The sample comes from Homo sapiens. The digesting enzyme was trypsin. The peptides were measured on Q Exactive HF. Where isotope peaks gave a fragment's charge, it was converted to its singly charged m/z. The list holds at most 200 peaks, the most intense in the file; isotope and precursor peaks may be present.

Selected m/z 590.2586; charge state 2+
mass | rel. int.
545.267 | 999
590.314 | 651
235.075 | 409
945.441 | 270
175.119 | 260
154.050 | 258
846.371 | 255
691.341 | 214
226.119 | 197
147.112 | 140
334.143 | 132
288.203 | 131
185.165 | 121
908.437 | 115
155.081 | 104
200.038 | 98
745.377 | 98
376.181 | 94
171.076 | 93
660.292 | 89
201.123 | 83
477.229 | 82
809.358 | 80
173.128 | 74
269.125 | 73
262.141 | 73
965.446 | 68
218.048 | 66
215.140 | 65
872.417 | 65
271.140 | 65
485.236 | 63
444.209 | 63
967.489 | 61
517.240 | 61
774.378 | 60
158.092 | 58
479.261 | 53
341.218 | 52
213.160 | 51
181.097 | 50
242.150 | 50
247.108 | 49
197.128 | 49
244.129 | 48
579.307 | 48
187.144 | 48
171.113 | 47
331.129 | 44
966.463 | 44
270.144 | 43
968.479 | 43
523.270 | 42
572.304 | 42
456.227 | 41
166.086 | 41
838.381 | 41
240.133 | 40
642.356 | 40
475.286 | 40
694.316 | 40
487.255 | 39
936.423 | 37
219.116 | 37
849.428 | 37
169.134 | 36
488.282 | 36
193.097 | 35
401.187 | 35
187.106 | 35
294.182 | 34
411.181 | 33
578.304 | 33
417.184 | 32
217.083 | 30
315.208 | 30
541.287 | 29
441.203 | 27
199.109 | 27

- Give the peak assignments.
  175.119 = y1; 545.267 = y5; 660.292 = y6; 846.371 = y7; 945.441 = y8; 235.075 = b2; 334.143 = b3; 158.092 = y1-17; 171.076 = b2-64; 270.144 = b3-64; 456.227 = b4-64

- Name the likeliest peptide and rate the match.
  - SM(+15.99)VWDPSGER (confidence 99%)

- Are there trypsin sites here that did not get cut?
  Missed sites: 0.

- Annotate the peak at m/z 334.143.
  The peak at m/z 334.143 is assigned to b3, which represents the first 3 residues (SMV), charge 1+.